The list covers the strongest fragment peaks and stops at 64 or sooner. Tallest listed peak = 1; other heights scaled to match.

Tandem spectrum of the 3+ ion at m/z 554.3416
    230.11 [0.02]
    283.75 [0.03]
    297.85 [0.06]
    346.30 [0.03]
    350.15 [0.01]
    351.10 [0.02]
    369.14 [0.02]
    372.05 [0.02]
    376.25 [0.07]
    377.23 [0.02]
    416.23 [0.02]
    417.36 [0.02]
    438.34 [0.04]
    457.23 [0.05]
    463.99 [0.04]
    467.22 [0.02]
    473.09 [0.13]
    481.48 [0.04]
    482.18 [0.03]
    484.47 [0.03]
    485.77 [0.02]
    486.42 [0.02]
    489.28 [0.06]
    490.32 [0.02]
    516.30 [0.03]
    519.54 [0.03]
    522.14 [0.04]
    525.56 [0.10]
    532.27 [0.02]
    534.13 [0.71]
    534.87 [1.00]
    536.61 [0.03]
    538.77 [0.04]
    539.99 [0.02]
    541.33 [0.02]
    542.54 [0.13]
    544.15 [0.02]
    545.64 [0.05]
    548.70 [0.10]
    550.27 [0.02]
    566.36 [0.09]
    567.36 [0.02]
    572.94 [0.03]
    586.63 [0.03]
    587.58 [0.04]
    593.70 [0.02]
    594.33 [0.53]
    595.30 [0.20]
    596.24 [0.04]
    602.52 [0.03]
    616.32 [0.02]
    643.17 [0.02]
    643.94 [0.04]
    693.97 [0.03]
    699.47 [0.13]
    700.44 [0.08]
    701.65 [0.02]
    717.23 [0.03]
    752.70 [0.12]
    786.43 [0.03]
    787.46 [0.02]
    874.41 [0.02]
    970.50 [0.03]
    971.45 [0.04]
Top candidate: (tmt)-GLGHPPSSPLLK(tmt)
Assignment confidence: 99%
Modified residues: a TMT 6/10/11-plex tag on the N-terminus and a TMT 6/10/11-plex tag on K12; Mass error: -2.9 ppm; Cleavages seen: 8 of 11; Protein: Protein Wiz (WIZ, O95785); Location: 976-987; Organism: Homo sapiens; Residues whose order the peaks leave open: G1-G3, P6-S7
Peaks accounted for:
376.25 y1
377.23 y1+i
438.34 b7(2+)
457.23 b3
473.09 b8-18(2+) or b8-17(2+)
489.28 y2
490.32 y2+i
525.56 y8-18(2+)
534.13 y8(2+)
548.70 parent-18(3+)
566.36 a4
594.33 b4
595.30 b4+i
602.52 y3
699.47 y4
700.44 y4+i
786.43 y5
970.50 y7

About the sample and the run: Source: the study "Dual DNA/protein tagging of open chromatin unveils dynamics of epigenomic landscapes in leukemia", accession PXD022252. Source species: Homo sapiens. Biotin-labelled nuclear lysates enriched on streptavidin beads, on-bead LysC/trypsin digestion, TMT labelling, pooling, basic reversed-phase fractionation into 24 fractions; nanoLC on Accucore C18, Orbitrap Fusion with SPS-MS3 TMT quantification. Cleavage enzyme: trypsin. Which instrument and fragmentation? LTQ Orbitrap and CID. Fragment m/z values are accurate only to about 0.5.